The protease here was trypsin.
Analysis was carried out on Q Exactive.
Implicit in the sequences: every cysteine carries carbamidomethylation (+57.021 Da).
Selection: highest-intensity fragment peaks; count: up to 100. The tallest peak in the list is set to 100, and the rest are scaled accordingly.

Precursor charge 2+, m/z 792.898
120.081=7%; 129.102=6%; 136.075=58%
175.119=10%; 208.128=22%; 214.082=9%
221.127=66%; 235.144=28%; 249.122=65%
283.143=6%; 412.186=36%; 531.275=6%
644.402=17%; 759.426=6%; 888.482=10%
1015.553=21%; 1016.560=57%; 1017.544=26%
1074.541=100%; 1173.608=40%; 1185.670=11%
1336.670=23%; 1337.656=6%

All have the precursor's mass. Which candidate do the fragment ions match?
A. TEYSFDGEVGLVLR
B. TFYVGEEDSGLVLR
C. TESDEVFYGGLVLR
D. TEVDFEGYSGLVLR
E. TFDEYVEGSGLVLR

B, i.e. TFYVGEEDSGLVLR. Compare the matched b and y ions: 1 for A, 8 for B, 1 for C, 2 for D and 4 for E.

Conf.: 99%
Ion assignments:
- y10, 1074.54
- a2, 221.13
- b2, 249.12
- immonium Y, 136.08
- y11, 1173.61
- b3, 412.19
- y12, 1336.67
- y6, 644.40
- y8, 888.48
- y1, 175.12
- immonium F, 120.08